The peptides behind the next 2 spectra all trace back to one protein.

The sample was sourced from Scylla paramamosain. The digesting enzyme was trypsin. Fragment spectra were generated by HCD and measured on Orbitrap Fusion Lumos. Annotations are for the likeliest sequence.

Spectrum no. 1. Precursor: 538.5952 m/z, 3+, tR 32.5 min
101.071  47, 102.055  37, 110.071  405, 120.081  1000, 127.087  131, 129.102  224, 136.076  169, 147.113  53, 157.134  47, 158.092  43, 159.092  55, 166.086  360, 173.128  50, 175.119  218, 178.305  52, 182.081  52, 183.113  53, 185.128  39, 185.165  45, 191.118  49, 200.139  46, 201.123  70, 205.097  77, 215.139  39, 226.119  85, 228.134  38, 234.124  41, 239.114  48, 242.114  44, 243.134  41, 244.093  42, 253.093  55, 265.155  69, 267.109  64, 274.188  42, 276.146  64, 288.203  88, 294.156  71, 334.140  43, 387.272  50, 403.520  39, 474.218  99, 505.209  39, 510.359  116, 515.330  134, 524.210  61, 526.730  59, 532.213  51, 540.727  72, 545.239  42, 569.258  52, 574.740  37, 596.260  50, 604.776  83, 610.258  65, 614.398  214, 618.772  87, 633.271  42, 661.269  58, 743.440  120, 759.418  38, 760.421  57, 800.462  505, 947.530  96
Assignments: 110.07 -> imm. H, 120.08 -> imm. F, 129.10 -> a2, 166.09 -> y1, 205.10 -> b4 2+, 265.16 -> y2, 276.15 -> b3-H2O, 294.16 -> b3, 524.21 -> b5, 574.74 -> b10-NH3 2+, 610.26 -> b11-NH3 2+, 618.77 -> b11 2+, 633.27 -> a6, 661.27 -> b6
Candidates: {"GVHDDHKDNFAIVF": "99%"}

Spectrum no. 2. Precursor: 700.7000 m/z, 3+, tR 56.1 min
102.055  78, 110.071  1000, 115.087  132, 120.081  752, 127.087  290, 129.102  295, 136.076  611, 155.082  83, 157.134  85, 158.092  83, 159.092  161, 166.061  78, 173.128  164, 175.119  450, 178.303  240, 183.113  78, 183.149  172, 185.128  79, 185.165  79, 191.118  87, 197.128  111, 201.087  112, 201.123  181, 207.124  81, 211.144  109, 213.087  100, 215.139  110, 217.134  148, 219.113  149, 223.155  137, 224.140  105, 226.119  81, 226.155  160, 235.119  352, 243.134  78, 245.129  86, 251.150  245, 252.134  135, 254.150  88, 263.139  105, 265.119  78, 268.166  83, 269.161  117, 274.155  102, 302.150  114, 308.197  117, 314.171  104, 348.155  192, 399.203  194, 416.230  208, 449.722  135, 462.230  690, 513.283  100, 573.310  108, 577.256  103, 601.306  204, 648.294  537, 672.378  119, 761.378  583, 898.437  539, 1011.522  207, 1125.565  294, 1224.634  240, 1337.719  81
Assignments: 102.06 -> imm. E, 110.07 -> imm. H, 120.08 -> imm. F, 157.13 -> LA-CO internal, 158.09 -> y1-NH3, 175.12 -> y1, 185.13 -> LA internal, 191.12 -> FA-CO internal, 201.09 -> AE internal, 215.14 -> EI-CO internal, 217.13 -> a2, 219.11 -> FA internal, 223.16 -> LH-CO internal, 243.13 -> EI internal, 245.13 -> b2, 251.15 -> LH internal, 269.16 -> PK[Carbamyl] internal, 314.17 -> AEI internal, 348.16 -> FAE internal, 399.20 -> b3-NH3, 416.23 -> b3, 449.72 -> y8 2+, 462.23 -> y4, 577.26 -> y5, 648.29 -> y6, 761.38 -> y7, 898.44 -> y8, 1011.52 -> y9, 1125.57 -> y10, 1224.63 -> y11, 1337.72 -> y12
Candidates: {"FPK[Carbamyl]FAEIVNLHLADGTER": "90%"}

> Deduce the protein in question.
Vacuolar proton pump subunit B (O3P69_012362, A0A168SAB3).

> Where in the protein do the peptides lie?
FPKFAEIVNLHLADGTER (43-60), GVHDDHKDNFAIVF (197-210).

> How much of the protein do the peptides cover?
The peptides cover 32 of the 489 residues, i.e. 7%.